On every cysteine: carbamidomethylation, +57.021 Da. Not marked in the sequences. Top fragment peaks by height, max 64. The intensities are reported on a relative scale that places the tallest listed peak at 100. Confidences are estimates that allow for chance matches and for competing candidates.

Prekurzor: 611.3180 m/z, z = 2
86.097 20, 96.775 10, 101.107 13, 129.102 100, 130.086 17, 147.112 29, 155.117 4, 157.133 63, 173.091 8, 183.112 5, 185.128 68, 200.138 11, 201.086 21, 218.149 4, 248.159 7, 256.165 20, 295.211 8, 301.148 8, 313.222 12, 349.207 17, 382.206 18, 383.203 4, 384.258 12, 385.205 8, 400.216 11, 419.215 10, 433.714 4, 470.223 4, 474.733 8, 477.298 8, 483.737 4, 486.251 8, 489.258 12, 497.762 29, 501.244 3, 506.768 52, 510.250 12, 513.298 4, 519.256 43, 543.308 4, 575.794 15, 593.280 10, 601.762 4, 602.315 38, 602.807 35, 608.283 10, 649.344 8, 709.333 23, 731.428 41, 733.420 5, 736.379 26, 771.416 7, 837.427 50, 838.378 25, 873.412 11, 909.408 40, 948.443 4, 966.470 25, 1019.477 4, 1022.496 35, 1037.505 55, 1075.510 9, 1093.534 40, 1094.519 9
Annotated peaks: none made
Candidate: unknown
Measured neutral mass: 1220.621 Da

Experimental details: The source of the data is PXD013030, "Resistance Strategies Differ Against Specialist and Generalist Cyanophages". The proteins had been digested by trypsin. Acquisition details: instrument Q Exactive, fragmentation HCD.